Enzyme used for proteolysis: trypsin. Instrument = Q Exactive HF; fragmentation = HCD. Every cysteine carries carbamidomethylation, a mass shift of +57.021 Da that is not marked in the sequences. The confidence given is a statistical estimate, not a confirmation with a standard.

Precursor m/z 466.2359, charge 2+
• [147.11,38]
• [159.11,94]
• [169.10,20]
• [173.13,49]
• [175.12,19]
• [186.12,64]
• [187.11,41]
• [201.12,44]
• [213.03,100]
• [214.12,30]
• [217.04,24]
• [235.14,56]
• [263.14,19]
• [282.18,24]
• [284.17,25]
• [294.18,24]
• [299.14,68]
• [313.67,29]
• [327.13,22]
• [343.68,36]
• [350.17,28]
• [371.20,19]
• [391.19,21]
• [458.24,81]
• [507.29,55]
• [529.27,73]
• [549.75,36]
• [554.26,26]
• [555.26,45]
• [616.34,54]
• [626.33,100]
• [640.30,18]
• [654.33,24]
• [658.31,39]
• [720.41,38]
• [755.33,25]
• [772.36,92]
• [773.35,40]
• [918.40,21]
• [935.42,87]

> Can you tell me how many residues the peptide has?
Length: 9 residues.

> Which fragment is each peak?
175.12  y1
313.67  y6^2
458.24  y4
529.27  y5
626.33  y6

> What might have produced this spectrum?
1. TGFPAPGER (very high)
Probably co-isolated: ISVYYNEASSHK, charge 3, m/z 466.56; its peaks: y1 147.11, b2 201.12, y2 284.17, y3 371.20, y6 658.31, y7 772.36, y8 935.42